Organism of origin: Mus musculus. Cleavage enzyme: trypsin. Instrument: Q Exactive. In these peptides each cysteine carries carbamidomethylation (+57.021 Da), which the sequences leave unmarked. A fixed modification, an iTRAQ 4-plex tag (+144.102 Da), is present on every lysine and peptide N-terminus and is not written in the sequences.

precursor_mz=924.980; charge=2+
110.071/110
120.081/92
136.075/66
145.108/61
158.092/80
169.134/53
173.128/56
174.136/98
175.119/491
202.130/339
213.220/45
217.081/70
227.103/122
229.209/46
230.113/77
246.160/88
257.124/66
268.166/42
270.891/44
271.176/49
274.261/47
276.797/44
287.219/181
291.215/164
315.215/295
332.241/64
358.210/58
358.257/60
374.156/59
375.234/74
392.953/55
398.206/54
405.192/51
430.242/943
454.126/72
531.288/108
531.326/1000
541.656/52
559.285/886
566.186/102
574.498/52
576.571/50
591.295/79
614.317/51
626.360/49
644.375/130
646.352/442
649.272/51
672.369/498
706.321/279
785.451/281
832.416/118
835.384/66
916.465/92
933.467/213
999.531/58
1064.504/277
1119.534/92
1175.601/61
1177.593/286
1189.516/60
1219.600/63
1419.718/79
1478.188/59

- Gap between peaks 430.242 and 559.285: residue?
  With a residue mass of 129.043, glutamate (E) matches the gap of 129.043.

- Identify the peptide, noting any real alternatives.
  GIDELLMTADDGVSLR, 99%

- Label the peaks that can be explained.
  145.11 (tag ion) | 158.09 (y1-NH3) | 174.14 (a1) | 175.12 (y1) | 202.13 (b1) | 271.18 (y2-NH3) | 287.22 (a2) | 315.22 (b2) | 358.21 (y3-NH3) | 375.23 (y3) | 430.24 (b3) | 531.29 (a4) | 531.33 (y5) | 559.29 (b4) | 644.38 (a5) | 646.35 (y6) | 672.37 (b5) | 785.45 (b6) | 832.42 (y8) | 916.47 (precursor-NH3²⁺) | 933.47 (y9) | 999.53 (b8-H2O) | 1064.50 (y10) | 1177.59 (y11) | 1419.72 (y13)

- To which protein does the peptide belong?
  Beta-galactosidase (Gm1110, Q0Q237), residues 225 to 240.

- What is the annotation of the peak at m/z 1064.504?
  You are looking at y10 at m/z 1064.504, which corresponds to the last 10 residues (MTADDGVSLR), charge 1+.

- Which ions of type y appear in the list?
  y1, y3, y5, y6, y8, y9, y10, y11 and y13.